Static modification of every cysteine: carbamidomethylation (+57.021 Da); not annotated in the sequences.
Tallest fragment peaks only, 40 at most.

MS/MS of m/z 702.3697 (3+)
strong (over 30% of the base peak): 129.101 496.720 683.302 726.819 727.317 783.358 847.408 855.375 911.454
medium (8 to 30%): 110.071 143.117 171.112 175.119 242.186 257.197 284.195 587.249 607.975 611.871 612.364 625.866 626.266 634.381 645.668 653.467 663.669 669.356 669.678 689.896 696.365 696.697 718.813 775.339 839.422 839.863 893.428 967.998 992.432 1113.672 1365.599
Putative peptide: VAIKKISPFEHQTYCQR
Conf.: confident, 99%
Modifications: only the fixed ones; Molecular formula: C94H149N27O26S; Calculated mass: 2104.0888 Da; Precursor mass error: -0.7 ppm; Matched intensity: 80%; Backbone bonds with an ion: 11 of 16; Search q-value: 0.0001; Stretches of unproven order: V1-A2, P8-E10, Y14-Q16
Assignments:
ion	m/z
H immonium	110.071
a2	143.117
b2	171.112
y1	175.119
internal IK	242.186
internal KK	257.197
b3	284.195
y7++	496.720
y14+++	607.975
b11++	625.866
y4	626.266
y15+++	645.668
b6	653.467
y10++	683.302
b12++	689.896
parent-H2O+++	696.365
parent-NH3+++	696.697
y11++	726.819
y5	727.317
y12++	783.358
y13++	847.408
y6	855.375
y14++	911.454
y15++	967.998
y7	992.432
b10	1113.672
y10	1365.599

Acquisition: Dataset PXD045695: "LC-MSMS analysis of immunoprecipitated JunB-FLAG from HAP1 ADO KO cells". Sample origin: Homo sapiens. Proteins were cut into peptides with trypsin. Setup: Orbitrap Eclipse, HCD.